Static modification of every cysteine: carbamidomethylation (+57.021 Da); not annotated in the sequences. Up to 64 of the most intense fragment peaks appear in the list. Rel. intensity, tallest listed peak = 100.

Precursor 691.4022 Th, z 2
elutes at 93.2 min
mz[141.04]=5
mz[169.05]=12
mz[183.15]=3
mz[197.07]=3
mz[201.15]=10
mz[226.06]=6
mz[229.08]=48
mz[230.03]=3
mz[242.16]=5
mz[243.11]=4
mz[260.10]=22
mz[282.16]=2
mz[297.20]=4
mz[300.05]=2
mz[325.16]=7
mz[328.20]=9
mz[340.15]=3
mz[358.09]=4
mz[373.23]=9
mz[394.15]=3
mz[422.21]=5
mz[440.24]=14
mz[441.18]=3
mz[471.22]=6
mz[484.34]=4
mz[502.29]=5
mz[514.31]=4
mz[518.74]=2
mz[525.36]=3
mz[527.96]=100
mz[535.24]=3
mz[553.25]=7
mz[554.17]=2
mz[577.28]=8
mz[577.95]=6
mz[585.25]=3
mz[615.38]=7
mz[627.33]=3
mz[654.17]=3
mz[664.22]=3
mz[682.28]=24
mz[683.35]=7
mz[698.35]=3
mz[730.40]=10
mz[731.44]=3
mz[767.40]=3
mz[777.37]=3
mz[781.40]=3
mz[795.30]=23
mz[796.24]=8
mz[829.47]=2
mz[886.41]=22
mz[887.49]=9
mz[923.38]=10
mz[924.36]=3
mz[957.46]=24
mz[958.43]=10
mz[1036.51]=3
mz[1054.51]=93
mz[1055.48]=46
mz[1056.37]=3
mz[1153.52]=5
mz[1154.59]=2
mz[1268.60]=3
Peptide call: LDVPAGVDIEIKL
Confidence: very strong, 99%
Modifications: none
Formula: C63H108N14O20
Theoretical neutral mass: 1380.7864 Da
Matched intensity: 74%
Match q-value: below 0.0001
Taxon: Filifactor alocis
Observed mass: 1380.790 Da
Assigned peaks: {"a2": 201.15, "b2": 229.08, "y2-H2O": 242.16, "y2": 260.10, "a3": 300.05, "b3": 328.20, "y3": 373.23, "y4-H2O": 484.34, "y4": 502.29, "a6": 525.36, "y10^2": 527.96, "b6-H2O": 535.24, "b6": 553.25, "b6 13C": 554.17, "y11^2": 577.28, "y5": 615.38, "prec-H2O^2": 682.28, "y6": 730.40, "y6 13C": 731.44, "b8": 767.40, "y7": 829.47, "y8": 886.41, "y8 13C": 887.49, "y9": 957.46, "y9 13C": 958.43, "y10-H2O": 1036.51, "y10": 1054.51, "y10 13C": 1055.48, "y12": 1268.60}

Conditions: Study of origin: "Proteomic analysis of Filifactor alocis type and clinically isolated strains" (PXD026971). The sample was obtained from Filifactor alocis. Sample conditions: material: cells; medium: fastidious anaerobe agar; time: 3 days; extract: tryptic digest (PreOmics iST). Digestion: trypsin. Acquired on Orbitrap Fusion with HCD. Fragment m/z values are accurate only to about 0.5.